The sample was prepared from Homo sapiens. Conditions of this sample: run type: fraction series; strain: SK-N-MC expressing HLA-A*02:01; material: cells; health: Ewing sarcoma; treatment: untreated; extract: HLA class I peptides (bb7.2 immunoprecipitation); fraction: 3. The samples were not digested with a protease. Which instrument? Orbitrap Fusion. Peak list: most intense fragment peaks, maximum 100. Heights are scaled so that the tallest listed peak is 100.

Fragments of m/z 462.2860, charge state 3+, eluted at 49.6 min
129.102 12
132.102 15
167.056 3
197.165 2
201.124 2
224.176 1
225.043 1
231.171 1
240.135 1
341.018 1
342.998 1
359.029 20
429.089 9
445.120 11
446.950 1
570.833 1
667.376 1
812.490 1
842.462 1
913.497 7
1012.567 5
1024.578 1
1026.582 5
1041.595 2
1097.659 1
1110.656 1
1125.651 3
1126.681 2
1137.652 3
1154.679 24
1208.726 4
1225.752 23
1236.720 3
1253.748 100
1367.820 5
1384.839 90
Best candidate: KLAEKEKVDLVL (fairly high)
PTMs: none | Theoretical neutral mass: 1383.8337 Da | Matched intensity: 73% | Bonds covered: 3 of 11 | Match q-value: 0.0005 | Protein match: Electron transfer flavoprotein subunit beta (ETFB, P38117) | Location: 110-121 | Protein's organism: Homo sapiens | Order taken from the database: K1-D9
Explained peaks: 132.10 y1, 224.18 b2-H2O, 231.17 y2, 1041.60 b9, 1125.65 y10-H2O, 1126.68 a10, 1137.65 b10-NH3, 1154.68 b10, 1225.75 a11, 1236.72 b11-NH3, 1253.75 b11, 1384.84 p